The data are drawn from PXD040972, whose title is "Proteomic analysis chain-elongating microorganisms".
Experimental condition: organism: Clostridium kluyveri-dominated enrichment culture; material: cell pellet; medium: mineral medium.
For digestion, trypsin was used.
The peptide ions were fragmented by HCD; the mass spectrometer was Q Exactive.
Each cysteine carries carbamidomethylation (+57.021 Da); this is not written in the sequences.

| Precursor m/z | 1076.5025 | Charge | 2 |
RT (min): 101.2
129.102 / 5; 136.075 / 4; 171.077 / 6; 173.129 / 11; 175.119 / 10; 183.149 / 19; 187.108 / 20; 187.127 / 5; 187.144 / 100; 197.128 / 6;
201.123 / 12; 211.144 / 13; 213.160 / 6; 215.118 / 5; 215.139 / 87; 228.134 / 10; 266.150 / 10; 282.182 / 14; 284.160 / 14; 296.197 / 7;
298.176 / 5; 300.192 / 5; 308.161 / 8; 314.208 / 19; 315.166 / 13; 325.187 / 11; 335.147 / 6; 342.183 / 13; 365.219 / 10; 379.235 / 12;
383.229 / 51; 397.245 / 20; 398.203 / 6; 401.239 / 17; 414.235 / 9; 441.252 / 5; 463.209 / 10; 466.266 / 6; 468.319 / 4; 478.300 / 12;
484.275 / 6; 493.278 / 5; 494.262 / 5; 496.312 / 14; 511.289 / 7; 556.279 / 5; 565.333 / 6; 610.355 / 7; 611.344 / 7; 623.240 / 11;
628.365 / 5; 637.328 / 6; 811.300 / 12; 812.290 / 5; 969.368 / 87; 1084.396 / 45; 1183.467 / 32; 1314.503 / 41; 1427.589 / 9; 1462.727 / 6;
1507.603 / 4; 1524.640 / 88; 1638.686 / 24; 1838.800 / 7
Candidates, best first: {"TIVSLNPIMVDGTGMCGACR": "99%"}
Modifications: only the fixed ones
Formula: C87H150N26O29S4
Precursor mass error: -1.9 ppm
Explained intensity: 83%
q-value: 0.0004
Measured neutral mass: 2150.990 Da
Peak labels:
173.129 SL-CO internal
175.119 y1
183.149 PI-CO internal
187.108 VS internal
187.144 a2
197.128 b2-H2O
201.123 SL internal
211.144 PI internal
213.160 IV internal
215.139 b2
228.134 LN internal
282.182 IVS-H2O internal
296.197 b3-H2O
300.192 IVS internal
314.208 b3
315.166 SLN internal
325.187 LNP internal
335.147 y2
342.183 PIM internal
383.229 b4-H2O
401.239 b4
414.235 VSLN internal
441.252 PIMV internal
463.209 y4
496.312 b5-H2O
556.279 PIMVD internal
610.355 b6-H2O
611.344 b6-NH3
623.240 y5
628.365 b6
811.300 y7
969.368 y9
1084.396 y10
1183.467 y11
1314.503 y12
1427.589 y13
1507.603 y14-NH3
1524.640 y14
1638.686 y15
1838.800 y17